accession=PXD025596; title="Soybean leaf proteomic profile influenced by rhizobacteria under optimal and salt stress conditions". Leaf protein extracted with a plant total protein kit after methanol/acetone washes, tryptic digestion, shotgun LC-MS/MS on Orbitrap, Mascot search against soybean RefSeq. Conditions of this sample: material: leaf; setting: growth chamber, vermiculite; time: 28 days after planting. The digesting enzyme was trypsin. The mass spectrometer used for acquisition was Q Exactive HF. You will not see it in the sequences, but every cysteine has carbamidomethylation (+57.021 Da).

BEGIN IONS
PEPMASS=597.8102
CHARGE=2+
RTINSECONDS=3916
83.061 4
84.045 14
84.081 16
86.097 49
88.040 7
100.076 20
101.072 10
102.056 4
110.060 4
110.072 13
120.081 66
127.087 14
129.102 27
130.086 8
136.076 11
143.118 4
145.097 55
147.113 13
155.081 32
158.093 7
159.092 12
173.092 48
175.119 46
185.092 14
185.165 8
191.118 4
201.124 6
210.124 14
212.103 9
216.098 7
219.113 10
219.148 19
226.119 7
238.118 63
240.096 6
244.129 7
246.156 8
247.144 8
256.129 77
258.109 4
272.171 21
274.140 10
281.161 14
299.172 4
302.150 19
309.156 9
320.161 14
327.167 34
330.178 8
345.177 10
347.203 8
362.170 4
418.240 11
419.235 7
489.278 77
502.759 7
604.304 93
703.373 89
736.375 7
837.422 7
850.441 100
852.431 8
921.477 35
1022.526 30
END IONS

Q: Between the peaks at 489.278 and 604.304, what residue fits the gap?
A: The gap comes to 115.026. The residue that fits is aspartate (D), residue mass 115.027.

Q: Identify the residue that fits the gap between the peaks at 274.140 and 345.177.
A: Gap: 71.037 | Match: alanine (A) | Residue mass: 71.037

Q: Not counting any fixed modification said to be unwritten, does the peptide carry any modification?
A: No, none.

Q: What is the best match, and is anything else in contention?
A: ATTAFVDAATAR - 99%

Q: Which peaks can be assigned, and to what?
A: y8 850.44 | y6 604.30 | y7 703.37 | b3-H2O 256.13 | y5 489.28 | immonium F 120.08 | a2 145.10 | b2 173.09 | y1 175.12 | y9 921.48 | b4-H2O 327.17 | b2-H2O 155.08 | y10 1022.53 | int. FV-CO 219.15 | int. TAF-H2O 302.15 | int. TAF 320.16 | y4 418.24 | int. AF 219.11 | b4 345.18 | b3 274.14 | y2 246.16 | int. FV 247.14 | y3 347.20 | y3-NH3 330.18 | immonium D 88.04 | y1-NH3 158.09 | y10-H2O++ 502.76 | int. AAT-H2O 226.12 | int. AAT 244.13 | int. DAA 258.11 | int. AF-CO 191.12 | int. FVD 362.17

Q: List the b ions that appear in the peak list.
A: b2, b3 and b4.